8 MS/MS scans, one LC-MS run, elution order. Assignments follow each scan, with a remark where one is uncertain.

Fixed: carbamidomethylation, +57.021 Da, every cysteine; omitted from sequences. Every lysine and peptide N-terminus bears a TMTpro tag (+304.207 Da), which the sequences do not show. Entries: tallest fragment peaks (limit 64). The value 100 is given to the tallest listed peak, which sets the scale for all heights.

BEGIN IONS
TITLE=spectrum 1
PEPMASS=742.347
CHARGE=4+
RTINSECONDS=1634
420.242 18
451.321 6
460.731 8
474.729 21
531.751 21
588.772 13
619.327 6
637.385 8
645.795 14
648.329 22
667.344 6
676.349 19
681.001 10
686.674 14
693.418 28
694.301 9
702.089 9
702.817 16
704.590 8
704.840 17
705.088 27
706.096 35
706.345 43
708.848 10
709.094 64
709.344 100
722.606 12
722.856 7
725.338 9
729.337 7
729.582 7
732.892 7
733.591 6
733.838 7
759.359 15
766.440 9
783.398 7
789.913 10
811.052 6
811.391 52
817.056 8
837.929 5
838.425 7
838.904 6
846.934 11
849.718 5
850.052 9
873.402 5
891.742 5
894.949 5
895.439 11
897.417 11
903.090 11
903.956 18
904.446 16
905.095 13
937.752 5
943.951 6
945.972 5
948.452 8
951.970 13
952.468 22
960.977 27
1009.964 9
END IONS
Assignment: DNNYHNNNNINNSSS(+79.97)SRGEK
Probability correct: 0.30
Lower-ranked matches: DNNYHNNNNINNSSSS(+79.97)RGEK (0.30); DNNYHNNNNINNSS(+79.97)SSRGEK (0.20); DNNYHNNNNINNS(+79.97)SSSRGEK (0.15)
The site of the modification is ambiguous.
Organism: Plasmodium falciparum
Matched peaks for the leading candidate: 451.321 y1+, 637.385 y3+, 725.338 y10++, 838.904 y12++, 1009.964 y15++, 849.718 y19+++, 420.242 b1+, 648.329 b3+, 811.391 b4+, 948.452 b5+, 474.729 b5++, 531.751 b6++, 588.772 b7++, 645.795 b8++, 702.817 b9++, 759.359 b10++, 873.402 b12++, 619.327 y9-H3PO4++, 676.349 y10-H3PO4++, 732.892 y11-H3PO4++, 789.913 y12-H3PO4++, 846.934 y13-H3PO4++, 903.956 y14-H3PO4++, 960.977 y15-H3PO4++, 694.301 b9-NH3++, 783.398 a4+, 850.052 y19+++ M+1

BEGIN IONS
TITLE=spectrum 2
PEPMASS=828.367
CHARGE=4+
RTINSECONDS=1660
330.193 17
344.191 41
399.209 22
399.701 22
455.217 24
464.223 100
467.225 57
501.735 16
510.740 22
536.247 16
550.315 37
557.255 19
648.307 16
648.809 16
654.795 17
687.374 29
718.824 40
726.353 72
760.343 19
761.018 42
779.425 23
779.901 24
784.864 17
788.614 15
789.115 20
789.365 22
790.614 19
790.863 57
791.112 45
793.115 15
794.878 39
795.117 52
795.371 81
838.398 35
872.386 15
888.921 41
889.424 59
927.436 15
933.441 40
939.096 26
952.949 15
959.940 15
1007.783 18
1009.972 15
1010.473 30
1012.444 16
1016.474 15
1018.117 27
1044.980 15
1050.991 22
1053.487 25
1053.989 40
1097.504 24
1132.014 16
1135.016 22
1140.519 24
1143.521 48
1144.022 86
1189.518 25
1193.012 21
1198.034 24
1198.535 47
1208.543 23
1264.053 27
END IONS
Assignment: GTSHMDSSSNQTSHGVIS(+79.97)ADEGRGEHSR
Probability correct: 0.98
PTMs: phosphorylation on S18 | Monoisotopic mass: 3309.4391 Da | Explained intensity: 61% | Bond coverage: 10 of 27 | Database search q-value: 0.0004 | Organism: Plasmodium falciparum
Matched peaks: 399.209 y3+, 399.701 y7++, 927.436 y8+, 464.223 y8++, 557.255 y10++, 1189.518 y22++, 550.315 b3+, 687.374 b4+, 344.191 b4++, 933.441 b6+, 467.225 b6++, 510.740 b7++, 654.795 b10++, 718.824 b11++, 455.217 y8-H2O++, 648.307 y12-H3PO4++, 726.353 y14-H3PO4++, 794.878 y15-H3PO4++, 838.398 y16-H3PO4++, 888.921 y17-H3PO4++, 952.949 y18-H3PO4++, 1009.972 y19-H3PO4++, 1053.487 y20-H3PO4++, 1140.519 y22-H3PO4++, 1198.034 y23-H3PO4++, 501.735 b7-H2O++, 760.343 b12-H2O++, 872.386 b14-H2O++, 1143.521 b20-H3PO4++, 648.809 y12-H3PO4++ M+1, 889.424 y17-H3PO4++ M+1, 1010.473 y19-H3PO4++ M+1, 1053.989 y20-H3PO4++ M+1, 1144.022 b20-H3PO4++ M+1, 1198.535 y23-H3PO4++ M+1

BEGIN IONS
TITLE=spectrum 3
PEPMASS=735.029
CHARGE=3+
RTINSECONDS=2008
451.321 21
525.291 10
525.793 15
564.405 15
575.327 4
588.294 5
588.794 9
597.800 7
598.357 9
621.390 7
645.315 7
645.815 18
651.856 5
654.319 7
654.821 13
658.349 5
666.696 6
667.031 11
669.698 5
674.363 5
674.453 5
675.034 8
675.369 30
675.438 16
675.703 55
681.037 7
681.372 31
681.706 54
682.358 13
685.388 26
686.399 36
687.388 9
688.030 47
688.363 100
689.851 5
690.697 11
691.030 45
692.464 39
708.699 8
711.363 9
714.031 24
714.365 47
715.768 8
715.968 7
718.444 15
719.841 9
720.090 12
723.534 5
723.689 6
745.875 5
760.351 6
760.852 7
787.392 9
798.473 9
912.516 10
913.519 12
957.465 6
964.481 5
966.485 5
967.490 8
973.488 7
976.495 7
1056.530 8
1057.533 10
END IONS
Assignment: SHEETS(+79.97)VHNLSM(+15.99)K
Probability correct: 0.50
Lower-ranked matches: SHEET(+79.97)SVHNLSM(+15.99)K (0.40)
The site of the modification is ambiguous.
Organism: Plasmodium falciparum
Matched peaks for the leading candidate: 451.321 y1+, 598.357 y2+, 685.388 y3+, 798.473 y4+, 912.516 y5+, 525.291 y6++, 658.349 b3+, 787.392 b4+, 621.390 y3-CH4SO+, 957.465 b6-H3PO4+, 1056.530 b7-H3PO4+, 654.319 b9-H3PO4++, 913.519 y5+ M+1, 1057.533 b7-H3PO4+ M+1

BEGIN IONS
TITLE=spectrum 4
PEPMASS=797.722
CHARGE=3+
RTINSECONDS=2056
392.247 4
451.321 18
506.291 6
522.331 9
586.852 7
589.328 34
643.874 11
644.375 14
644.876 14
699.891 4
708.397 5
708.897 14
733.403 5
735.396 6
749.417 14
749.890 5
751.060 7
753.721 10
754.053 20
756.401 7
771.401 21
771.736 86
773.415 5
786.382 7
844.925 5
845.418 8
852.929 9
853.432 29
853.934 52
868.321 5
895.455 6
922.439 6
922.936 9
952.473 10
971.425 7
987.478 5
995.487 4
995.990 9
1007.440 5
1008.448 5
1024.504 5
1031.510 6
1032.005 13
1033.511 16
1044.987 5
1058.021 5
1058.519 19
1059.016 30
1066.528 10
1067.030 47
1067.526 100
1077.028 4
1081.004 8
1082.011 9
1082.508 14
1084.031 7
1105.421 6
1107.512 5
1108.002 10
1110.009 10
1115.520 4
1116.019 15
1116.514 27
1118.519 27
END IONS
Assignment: SNT(+79.97)CEENECKK
Probability correct: 0.90
PTMs: phosphorylation on T3 | Monoisotopic mass: 2390.1429 Da | Explained intensity: 16% | Bond coverage: 8 of 10 | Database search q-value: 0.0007 | Organism: Plasmodium falciparum
Matched peaks: 451.321 y1+, 522.331 y3++, 586.852 y4++, 643.874 y5++, 708.397 y6++, 852.929 y8++, 392.247 b1+, 506.291 b2+, 1105.421 b6+, 589.328 b3-H3PO4+, 1007.440 b6-H3PO4+, 644.375 y5++ M+1, 644.876 y5++ M+2, 1008.448 b6-H3PO4+ M+1

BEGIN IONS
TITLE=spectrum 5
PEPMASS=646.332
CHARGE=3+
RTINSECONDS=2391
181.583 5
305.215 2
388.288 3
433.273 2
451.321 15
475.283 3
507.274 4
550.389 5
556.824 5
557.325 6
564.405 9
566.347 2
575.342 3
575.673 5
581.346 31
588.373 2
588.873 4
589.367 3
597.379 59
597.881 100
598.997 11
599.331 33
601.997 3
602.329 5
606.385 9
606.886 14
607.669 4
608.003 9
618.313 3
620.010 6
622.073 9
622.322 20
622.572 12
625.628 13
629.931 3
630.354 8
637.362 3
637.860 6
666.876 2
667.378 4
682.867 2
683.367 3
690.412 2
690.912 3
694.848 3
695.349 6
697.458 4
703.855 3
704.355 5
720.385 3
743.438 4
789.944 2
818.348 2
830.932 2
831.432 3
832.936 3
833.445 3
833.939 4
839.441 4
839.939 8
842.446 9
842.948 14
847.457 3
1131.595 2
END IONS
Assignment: TS(+79.97)HDRYNLDK
Probability correct: 0.55
Lower-ranked matches: T(+79.97)SHDRYNLDK (0.35)
The site of the modification is ambiguous.
Organism: Plasmodium falciparum
Matched peaks for the leading candidate: 451.321 y1+, 566.347 y2+, 556.824 y6++, 682.867 y8++, 475.283 b2-H3PO4+, 694.848 b9-H3PO4++, 305.215 whole tag, 557.325 y6++ M+1, 683.367 y8++ M+1

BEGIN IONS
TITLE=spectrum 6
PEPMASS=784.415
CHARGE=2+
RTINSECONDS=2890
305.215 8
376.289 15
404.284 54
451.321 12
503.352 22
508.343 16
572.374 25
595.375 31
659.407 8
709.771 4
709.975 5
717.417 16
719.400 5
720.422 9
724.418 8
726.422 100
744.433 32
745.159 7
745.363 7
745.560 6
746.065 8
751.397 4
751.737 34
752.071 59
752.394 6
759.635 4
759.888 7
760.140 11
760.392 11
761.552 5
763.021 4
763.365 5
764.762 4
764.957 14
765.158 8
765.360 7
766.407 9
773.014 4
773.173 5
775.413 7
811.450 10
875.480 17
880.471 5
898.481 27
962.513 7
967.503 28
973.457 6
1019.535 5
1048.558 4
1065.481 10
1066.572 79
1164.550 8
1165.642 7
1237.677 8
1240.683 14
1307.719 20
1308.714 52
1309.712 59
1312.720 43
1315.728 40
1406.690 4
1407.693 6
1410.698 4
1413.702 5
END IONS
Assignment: VVS(+79.97)SSESGK
Probability correct: 0.98
PTMs: phosphorylation on S3 | Monoisotopic mass: 1566.8151 Da | Explained intensity: 38% | Bond coverage: 8 of 8 | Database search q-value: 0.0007 | Organism: Plasmodium falciparum
Matched peaks: 451.321 y1+, 508.343 y2+, 595.375 y3+, 724.418 y4+, 811.450 y5+, 898.481 y6+, 1065.481 y7+, 1164.550 y8+, 404.284 b1+, 503.352 b2+, 973.457 b6+, 880.471 y6-H2O+, 967.503 y7-H3PO4+, 1066.572 y8-H3PO4+, 572.374 b3-H3PO4+, 659.407 b4-H3PO4+, 875.480 b6-H3PO4+, 962.513 b7-H3PO4+, 1019.535 b8-H3PO4+, 376.289 a1+, 775.413 precursor-H2O++, 305.215 whole tag

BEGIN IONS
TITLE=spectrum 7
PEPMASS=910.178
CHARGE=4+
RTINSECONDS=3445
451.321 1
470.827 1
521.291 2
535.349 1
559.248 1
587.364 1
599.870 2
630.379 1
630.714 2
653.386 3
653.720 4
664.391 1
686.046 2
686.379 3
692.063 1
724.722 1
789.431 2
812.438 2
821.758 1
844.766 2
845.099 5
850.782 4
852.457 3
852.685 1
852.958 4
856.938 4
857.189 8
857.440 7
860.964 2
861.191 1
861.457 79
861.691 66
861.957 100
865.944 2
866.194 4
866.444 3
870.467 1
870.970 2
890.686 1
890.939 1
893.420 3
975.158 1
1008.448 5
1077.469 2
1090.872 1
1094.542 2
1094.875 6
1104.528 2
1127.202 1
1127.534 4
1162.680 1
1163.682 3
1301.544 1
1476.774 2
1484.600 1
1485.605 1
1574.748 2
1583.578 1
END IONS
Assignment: TDEQDDS(+79.97)YEDS(+79.97)EKEEEGKK
Probability correct: 0.80
Lower-ranked matches: TDEQDDS(+79.97)Y(+79.97)EDSEKEEEGKK (0.05)
The site of the modification is ambiguous.
Organism: Plasmodium falciparum
Matched peaks for the leading candidate: 451.321 y1+, 470.827 y3++, 535.349 y4++, 599.870 y5++, 664.391 y6++, 587.364 y7+++, 630.379 y8+++, 686.046 y9+++, 821.758 y12+++, 521.291 b2+, 893.420 b5+, 1008.448 b6+, 1077.469 b7-H3PO4+, 1484.600 b10-H3PO4+, 630.714 y8+++ M+1, 686.379 y9+++ M+1, 1485.605 b10-H3PO4+ M+1

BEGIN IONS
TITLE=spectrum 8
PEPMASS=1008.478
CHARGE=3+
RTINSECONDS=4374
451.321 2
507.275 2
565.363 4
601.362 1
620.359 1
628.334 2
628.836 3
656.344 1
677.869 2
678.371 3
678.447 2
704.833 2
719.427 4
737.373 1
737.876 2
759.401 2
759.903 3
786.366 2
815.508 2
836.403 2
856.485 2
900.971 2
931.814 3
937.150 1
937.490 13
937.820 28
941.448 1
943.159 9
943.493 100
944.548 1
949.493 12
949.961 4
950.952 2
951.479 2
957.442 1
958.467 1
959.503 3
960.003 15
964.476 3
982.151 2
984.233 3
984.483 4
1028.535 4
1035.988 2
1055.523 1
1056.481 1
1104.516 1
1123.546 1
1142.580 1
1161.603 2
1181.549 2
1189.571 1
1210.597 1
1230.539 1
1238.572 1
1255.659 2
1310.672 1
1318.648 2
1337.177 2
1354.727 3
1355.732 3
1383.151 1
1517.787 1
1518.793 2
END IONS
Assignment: SDIVHGDNIVYS(+79.97)NNS(+79.97)EHLNK
Probability correct: 0.99
PTMs: phosphorylation on S12 and phosphorylation on S15 | Monoisotopic mass: 3022.4084 Da | Explained intensity: 20% | Bond coverage: 14 of 19 | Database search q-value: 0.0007 | Organism: Plasmodium falciparum
Matched peaks: 451.321 y1+, 565.363 y2+, 678.447 y3+, 815.508 y4+, 944.548 y5+, 507.275 b2+, 620.359 b3+, 719.427 b4+, 856.485 b5+, 1028.535 b7+, 1142.580 b8+, 1255.659 b9+, 628.334 b9++, 1354.727 b10+, 677.869 b10++, 1517.787 b11+, 759.401 b11++, 704.833 y9-H3PO4++, 786.366 y10-H3PO4++, 628.836 b9++ M+1, 678.371 b10++ M+1, 759.903 b11++ M+1, 1355.732 b10+ M+1, 1518.793 b11+ M+1

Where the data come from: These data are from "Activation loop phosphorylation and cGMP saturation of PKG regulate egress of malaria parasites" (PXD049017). The sample was sourced from Plasmodium falciparum 3D7. Recorded for this sample: strain: 3D7; material: schizonts; treatment: compound 2 for 2 h then washout for 15 min; extract: phosphopeptides (SMOAC TiO2 and Fe-NTA), high pH reversed-phase fraction; tmt mix: PKG-GFP control, pkg T695A and pkg T695E lines (rapamycin treated), 3 biological x 2 technical replicates; fraction: 4. Proteins were digested with trypsin. The spectra come from Orbitrap Eclipse, and fragmentation was by CID.